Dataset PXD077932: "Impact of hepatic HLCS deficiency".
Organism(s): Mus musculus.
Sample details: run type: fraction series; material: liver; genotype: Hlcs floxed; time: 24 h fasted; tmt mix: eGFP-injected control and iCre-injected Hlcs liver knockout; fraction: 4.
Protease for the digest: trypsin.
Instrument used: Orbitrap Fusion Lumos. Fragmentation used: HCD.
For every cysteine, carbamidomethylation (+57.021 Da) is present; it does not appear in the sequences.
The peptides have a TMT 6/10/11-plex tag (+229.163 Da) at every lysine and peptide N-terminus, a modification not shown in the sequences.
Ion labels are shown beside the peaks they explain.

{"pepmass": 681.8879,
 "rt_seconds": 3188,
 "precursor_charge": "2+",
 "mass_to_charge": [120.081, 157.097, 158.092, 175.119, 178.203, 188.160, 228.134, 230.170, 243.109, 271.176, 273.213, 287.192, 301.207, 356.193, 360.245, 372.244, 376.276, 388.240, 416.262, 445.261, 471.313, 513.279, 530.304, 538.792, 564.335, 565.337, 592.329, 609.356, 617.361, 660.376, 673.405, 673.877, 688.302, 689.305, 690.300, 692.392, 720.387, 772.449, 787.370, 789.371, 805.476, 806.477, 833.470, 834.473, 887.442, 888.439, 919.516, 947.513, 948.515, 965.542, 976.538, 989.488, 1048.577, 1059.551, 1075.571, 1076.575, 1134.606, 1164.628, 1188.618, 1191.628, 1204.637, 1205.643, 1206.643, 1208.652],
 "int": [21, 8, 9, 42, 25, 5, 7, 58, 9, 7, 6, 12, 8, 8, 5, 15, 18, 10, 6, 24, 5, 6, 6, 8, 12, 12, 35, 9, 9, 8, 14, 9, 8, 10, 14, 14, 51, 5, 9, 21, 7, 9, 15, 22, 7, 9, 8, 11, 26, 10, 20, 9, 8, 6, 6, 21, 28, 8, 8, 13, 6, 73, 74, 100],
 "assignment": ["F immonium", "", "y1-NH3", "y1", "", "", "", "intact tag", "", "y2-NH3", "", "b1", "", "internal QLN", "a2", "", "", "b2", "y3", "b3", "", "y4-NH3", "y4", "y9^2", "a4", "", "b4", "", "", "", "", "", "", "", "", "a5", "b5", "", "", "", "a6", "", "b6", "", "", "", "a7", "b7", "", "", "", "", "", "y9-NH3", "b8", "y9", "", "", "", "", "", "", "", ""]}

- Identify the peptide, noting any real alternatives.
  - GTGFQLNQLR, 99%

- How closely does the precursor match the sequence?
  Expected m/z 681.8882; deviation -0.4 ppm.

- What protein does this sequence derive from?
  Inhibitor of carbonic anhydrase (Inhca, Q9DBD0), residues 123 to 132.